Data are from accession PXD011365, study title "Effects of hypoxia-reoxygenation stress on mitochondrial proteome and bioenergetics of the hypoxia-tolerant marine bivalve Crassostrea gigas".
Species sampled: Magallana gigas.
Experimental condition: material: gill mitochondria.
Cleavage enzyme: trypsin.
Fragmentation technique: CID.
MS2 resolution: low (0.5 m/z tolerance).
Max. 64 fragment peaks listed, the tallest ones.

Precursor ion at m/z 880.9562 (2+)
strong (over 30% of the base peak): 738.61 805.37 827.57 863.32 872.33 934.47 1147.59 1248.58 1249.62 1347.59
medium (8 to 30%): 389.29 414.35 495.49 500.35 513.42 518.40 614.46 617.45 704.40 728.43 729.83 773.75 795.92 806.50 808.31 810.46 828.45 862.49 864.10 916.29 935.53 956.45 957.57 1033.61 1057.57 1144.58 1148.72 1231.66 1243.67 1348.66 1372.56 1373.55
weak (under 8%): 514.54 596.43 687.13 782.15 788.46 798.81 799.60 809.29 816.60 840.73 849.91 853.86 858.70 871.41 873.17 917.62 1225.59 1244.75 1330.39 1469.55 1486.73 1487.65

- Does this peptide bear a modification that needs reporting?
  Nope.

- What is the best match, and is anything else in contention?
  LGDKVTNVETSVENQK
ID confidence: 99%

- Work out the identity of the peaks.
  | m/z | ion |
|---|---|
| 389.29 | y3 |
| 414.35 | b4 |
| 495.49 | b5-H2O |
| 500.35 | y4-H2O |
| 513.42 | b5 |
| 514.54 | b5 M+1 |
| 518.40 | y4 |
| 596.43 | b6-H2O |
| 614.46 | b6 |
| 617.45 | y5 |
| 704.40 | y6 |
| 728.43 | b7 |
| 738.61 | y13++ |
| 788.46 | y7-NH3 |
| 795.92 | y14++ |
| 805.37 | y7 |
| 806.50 | y7 M+1 |
| 810.46 | b8-NH3 |
| 827.57 | b8 |
| 828.45 | b8 M+1 |
| 872.33 | precursor-H2O++ |
| 917.62 | y8-NH3 |
| 934.47 | y8 |
| 935.53 | y8 M+1 |
| 956.45 | b9 |
| 957.57 | b9 M+1 |
| 1033.61 | y9 |
| 1057.57 | b10 |
| 1144.58 | b11 |
| 1147.59 | y10 |
| 1148.72 | y10 M+1 |
| 1225.59 | b12-H2O |
| 1231.66 | y11-NH3 |
| 1243.67 | b12 |
| 1244.75 | b12 M+1 |
| 1248.58 | y11 |
| 1249.62 | y11 M+1 |
| 1347.59 | y12 |
| 1348.66 | y12 M+1 |
| 1372.56 | b13 |
| 1373.55 | b13 M+1 |
| 1469.55 | b14-NH3 |
| 1486.73 | b14 |
| 1487.65 | b14 M+1 |

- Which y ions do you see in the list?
  y3, y4, y5, y6, y7, y8, y9, y10, y11, y12, y13 and y14.

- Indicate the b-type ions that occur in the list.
  b4, b5, b6, b7, b8, b9, b10, b11, b12, b13 and b14.